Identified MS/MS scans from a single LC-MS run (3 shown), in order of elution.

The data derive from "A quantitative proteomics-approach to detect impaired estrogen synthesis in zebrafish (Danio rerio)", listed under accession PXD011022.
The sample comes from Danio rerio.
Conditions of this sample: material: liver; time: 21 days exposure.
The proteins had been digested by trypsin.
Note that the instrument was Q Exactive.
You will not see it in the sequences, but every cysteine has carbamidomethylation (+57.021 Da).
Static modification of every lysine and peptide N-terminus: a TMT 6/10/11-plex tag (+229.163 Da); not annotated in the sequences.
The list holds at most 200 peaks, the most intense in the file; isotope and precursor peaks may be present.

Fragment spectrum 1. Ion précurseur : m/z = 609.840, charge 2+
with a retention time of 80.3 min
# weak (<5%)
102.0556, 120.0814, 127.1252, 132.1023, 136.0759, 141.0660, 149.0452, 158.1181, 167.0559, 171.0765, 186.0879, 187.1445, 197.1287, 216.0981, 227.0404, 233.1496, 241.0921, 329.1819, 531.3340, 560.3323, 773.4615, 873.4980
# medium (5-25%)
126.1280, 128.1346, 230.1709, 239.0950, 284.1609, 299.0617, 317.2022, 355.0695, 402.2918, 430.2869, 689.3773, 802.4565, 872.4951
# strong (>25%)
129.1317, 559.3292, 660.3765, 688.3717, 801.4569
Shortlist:
  SIEELANTL - secure
Modified residues: only the fixed ones
Formula: C50[13C]4H92N11[15N]O19
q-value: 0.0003
Protein match: Triosephosphate isomerase B (tpi1b, Q90XG0)
Neutral mass: 1217.665 Da
Residues the ladder does not order: none
Peak assignments: b4 at 688.37, b3 at 559.33, b5 at 801.46, reporter ion at 129.13, a4 at 660.38, reporter ion at 126.13, reporter ion at 128.13, b1 at 317.20, cleaved tag at 230.17, b2 at 430.29, b4+i at 689.38, b5+i at 802.46, a2 at 402.29, b6 at 872.50, imm E at 102.06, y1 at 132.10, a3 at 531.33, b3+i at 560.33, int NT at 216.10, a5 at 773.46, b6+i at 873.50, y3-H2O at 329.18, y2 at 233.15, reporter ion at 127.13, int AN at 186.09

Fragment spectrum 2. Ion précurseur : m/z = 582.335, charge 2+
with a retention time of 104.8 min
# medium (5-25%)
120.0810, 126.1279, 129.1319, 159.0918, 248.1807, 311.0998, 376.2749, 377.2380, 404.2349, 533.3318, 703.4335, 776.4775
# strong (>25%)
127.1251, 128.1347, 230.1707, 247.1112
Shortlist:
  FVGLGTLPM - secure
Modified residues: only the fixed ones
Formula: C52[13C]4H91N10[15N]O13S
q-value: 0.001
Protein match: 2-amino-3-carboxymuconate-6-semialdehyde decarboxylase (acmsd, A4QP55)
Neutral mass: 1162.655 Da
Residues the ladder does not order: V2-G3, L4-G5, T6-L7, P8-M9
Peak assignments: reporter ion at 128.13, reporter ion at 127.13, y2 at 247.11, cleaved tag at 230.17, b1 at 377.24, b3 at 533.33, reporter ion at 129.13, b5 at 703.43, imm F at 120.08, reporter ion at 126.13

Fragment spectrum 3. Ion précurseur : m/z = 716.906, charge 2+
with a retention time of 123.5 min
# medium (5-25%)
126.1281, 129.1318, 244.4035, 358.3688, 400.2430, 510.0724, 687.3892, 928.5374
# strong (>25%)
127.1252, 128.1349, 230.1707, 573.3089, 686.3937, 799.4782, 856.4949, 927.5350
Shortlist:
  IDDLLGALSSLS - probable
Modified residues: only the fixed ones
Formula: C60[13C]4H110N13[15N]O22
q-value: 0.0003
Protein match: Hemoglobin, alpha adult 2 isoform X1 (hbaa2, A0AC58IQ12)
Neutral mass: 1431.797 Da
Residues the ladder does not order: I1-D3, L8-S12
Peak assignments: b6 at 856.49, b4 at 686.39, b7 at 927.54, b3 at 573.31, reporter ion at 128.13, reporter ion at 127.13, cleaved tag at 230.17, b5 at 799.48, b7+i at 928.54, reporter ion at 129.13, reporter ion at 126.13